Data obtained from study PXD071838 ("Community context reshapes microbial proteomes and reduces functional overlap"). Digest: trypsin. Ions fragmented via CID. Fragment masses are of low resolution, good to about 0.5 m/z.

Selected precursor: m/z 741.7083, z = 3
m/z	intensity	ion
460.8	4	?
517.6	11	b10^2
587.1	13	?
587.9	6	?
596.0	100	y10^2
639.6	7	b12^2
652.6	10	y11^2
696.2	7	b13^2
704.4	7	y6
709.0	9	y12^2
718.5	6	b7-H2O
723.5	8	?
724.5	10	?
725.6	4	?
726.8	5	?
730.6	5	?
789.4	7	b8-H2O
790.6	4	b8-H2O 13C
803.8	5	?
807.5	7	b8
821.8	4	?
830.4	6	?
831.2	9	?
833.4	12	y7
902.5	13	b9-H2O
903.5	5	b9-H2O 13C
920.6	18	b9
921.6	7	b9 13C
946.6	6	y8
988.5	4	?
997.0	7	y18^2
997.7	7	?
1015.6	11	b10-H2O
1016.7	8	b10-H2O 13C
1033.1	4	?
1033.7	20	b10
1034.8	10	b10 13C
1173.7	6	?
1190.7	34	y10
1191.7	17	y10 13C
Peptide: MVFSVATALIPFLENDDANR [strong]
Theoretical neutral mass: 2222.1042 Da
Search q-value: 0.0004
Protein's organism: Butyrivibrio fibrisolvens
Observed mass: 2222.103 Da